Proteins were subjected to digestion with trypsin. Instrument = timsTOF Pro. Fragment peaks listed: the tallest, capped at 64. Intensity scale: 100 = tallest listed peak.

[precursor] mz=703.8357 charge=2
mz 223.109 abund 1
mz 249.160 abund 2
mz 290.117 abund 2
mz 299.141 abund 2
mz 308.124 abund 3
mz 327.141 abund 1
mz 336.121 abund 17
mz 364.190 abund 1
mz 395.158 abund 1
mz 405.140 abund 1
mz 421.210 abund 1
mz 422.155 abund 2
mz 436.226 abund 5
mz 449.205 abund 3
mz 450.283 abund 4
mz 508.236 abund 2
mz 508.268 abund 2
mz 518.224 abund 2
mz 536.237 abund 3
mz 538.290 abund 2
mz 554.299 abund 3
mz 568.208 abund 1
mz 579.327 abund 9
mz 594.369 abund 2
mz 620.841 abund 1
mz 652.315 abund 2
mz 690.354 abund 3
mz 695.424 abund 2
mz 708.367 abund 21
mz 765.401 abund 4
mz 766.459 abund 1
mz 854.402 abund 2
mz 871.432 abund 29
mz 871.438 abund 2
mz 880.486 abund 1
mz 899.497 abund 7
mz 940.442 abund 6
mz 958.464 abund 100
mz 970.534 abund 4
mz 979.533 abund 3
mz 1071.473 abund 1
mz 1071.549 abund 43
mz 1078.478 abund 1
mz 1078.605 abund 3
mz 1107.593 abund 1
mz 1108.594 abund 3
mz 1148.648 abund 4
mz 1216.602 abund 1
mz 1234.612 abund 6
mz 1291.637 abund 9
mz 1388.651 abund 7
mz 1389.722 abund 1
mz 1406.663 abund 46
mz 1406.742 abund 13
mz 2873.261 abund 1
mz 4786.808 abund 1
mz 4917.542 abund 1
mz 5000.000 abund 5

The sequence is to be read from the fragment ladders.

The uncharged mass of the precursor at m/z 703.8357 (2+) is 1405.657 Da.

y ladder, read from the C-terminal end, beginning with water plus a proton (19.018):
y ion 450.283: +431.265 = a gap, not read here
y ion 579.327: +129.044 = E
y ion 708.367: +129.040 = E
y ion 871.432: +163.065 = Y
y ion 958.464: +87.032 = S
y ion 1071.549: +113.085 = L/I
y ion 1234.612: +163.063 = Y
y ion 1291.637: +57.025 = G
Last y ion to MH+: 115.03 = D

b series read N-terminus first; origin at a proton (1.007):
b ion 336.121: +335.114 = a gap, not read here
b ion 449.205: +113.084 = L/I
b ion 536.237: +87.032 = S

That gives DGYLSYEE[431.265 Da]; these steps do not settle the rest. L is written for L/I.

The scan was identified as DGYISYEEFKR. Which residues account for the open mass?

- FKR: calculated 431.264, observed 431.265
Whole peptide: calculated 1405.651 Da, measured 1405.657.

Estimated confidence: 0.99
Peak labels: a3 (308.124); b3 (336.121); int(YIS) (364.190); a4 (421.210); int(YEE) (422.155); b4 (449.205); y3 (450.283); b5-18 (518.224); b5 (536.237); y4 (579.327); y5-18 (690.354); y5 (708.367); y6-17 (854.402); y6 (871.432); y7 (958.464); y8 (1071.549); y9-18 (1216.602); y9 (1234.612); y10 (1291.637); precursor (1406.663)